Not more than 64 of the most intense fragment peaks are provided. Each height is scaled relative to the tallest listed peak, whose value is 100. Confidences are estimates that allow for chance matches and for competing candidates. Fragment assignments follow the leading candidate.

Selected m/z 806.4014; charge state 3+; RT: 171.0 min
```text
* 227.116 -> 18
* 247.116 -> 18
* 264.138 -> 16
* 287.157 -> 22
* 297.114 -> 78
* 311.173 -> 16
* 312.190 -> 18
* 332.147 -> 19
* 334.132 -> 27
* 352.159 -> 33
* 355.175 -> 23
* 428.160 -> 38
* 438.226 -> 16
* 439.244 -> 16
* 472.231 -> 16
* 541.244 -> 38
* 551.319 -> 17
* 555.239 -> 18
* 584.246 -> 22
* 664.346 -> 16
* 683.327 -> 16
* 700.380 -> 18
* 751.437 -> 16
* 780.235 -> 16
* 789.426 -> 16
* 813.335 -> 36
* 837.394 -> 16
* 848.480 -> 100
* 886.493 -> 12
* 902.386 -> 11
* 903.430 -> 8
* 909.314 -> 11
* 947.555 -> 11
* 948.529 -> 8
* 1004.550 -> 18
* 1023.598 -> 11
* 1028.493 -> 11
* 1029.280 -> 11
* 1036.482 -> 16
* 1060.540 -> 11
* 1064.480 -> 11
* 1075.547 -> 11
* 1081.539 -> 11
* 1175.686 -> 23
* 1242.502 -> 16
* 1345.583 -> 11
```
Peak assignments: 751.437 [y6]; 848.480 [y7]; 947.555 [y8]; 428.160 [b4]; 541.244 [b5]; 312.190 [int PLT]
Top candidate: (pyro)-QGQMLTEDENIVEVPLTVQYK
Match probability: 90%
Other possibilities: none
PTMs: cyclisation to pyroglutamate on the N-terminus; Chemical formula: C106H169N25O37S; Bond coverage: 5 of 20; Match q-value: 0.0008; Residues the ladder does not order: Q1-M4, T6-E13, L16-K21

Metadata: Experimental condition: organism: marine sediment microbial community; material: marine sediment proteome. The proteins had been digested by trypsin. Acquired on TripleTOF 5600.